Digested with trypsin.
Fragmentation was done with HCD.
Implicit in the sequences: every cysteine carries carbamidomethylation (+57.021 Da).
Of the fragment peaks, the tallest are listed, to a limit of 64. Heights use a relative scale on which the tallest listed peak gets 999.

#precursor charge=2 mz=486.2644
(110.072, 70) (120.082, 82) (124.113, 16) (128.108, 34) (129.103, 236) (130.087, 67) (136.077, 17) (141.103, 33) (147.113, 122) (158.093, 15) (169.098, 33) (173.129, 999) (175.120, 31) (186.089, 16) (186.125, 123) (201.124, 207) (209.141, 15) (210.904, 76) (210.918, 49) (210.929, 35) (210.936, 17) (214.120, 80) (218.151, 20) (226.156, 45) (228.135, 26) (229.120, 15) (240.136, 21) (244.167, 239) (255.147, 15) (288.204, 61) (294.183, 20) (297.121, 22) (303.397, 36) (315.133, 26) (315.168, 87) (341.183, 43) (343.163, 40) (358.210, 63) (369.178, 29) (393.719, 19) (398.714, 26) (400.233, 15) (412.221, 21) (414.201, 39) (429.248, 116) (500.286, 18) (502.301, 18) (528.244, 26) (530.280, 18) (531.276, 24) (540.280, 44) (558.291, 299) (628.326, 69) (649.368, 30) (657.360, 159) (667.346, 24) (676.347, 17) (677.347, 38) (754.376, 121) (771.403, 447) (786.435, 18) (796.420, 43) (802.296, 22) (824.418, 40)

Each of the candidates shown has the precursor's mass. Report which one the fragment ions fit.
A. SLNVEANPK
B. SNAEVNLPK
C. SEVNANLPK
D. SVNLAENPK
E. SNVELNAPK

A
Number of matched b and y ions: 9 for A, 2 for B, 2 for C, 4 for D and 3 for E.

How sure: 99%
Peak annotations: y1-H2O+ (129.103) | y1-NH3+ (130.087) | y1+ (147.113) | int(AN-CO) (158.093) | a2+ (173.129) | int(AN) (186.089) | int(NV-CO) (186.125) | b2+ (201.124) | int(NV) (214.120) | y2-H2O+ (226.156) | int(LN) (228.135) | int(VE) (229.120) | y2+ (244.167) | int(EAN-H2O) (297.121) | int(EAN) (315.133) | b3+ (315.168) | y3-NH3+ (341.183) | int(NVE) (343.163) | y3+ (358.210) | y4-NH3+ (412.221) | int(NVEA) (414.201) | y4+ (429.248) | y5-H2O+ (540.280) | y5+ (558.291) | y6+ (657.360) | y7-NH3+ (754.376) | y7+ (771.403)